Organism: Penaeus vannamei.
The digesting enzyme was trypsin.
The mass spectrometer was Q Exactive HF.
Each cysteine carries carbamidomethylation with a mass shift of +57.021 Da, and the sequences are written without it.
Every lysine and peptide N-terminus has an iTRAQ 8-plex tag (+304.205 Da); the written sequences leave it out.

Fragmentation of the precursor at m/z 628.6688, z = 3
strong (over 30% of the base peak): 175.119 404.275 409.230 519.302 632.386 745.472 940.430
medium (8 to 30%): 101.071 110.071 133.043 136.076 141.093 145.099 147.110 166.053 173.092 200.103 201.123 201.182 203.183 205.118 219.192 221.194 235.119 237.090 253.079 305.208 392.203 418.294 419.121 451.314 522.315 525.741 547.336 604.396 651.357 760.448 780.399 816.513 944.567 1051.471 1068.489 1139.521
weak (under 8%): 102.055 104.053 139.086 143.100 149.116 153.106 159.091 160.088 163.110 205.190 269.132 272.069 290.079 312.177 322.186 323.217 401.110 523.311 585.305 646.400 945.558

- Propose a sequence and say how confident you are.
  VN[Deamidated]LIAQCEELPHR
Match confidence: almost certain

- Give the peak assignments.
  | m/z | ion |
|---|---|
| 101.07 | Q immonium |
| 102.06 | E immonium |
| 110.07 | H immonium |
| 133.04 | C(cam) immonium |
| 175.12 | y1 |
| 200.10 | int AQ |
| 205.12 | y3²⁺ |
| 235.12 | int PH |
| 272.07 | int CE-H2O |
| 290.08 | int CE |
| 312.18 | y2 |
| 392.20 | y3-NH3 |
| 401.11 | int CEE-H2O |
| 404.28 | b1 |
| 409.23 | y3 |
| 419.12 | int CEE |
| 519.30 | b2 |
| 522.32 | y4 |
| 525.74 | y8-H2O²⁺ |
| 604.40 | a3 |
| 632.39 | b3 |
| 651.36 | y5 |
| 745.47 | b4 |
| 780.40 | y6 |
| 816.51 | b5 |
| 940.43 | y7 |
| 944.57 | b6 |
| 1051.47 | y8-NH3 |
| 1068.49 | y8 |
| 1139.52 | y9 |

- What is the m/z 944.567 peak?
  m/z 944.567 is due to b6, that is, the first 6 residues (VNLIAQ), charge 1+.

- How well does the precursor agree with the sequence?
  Error in ppm: -1.7 (calculated m/z 628.6699).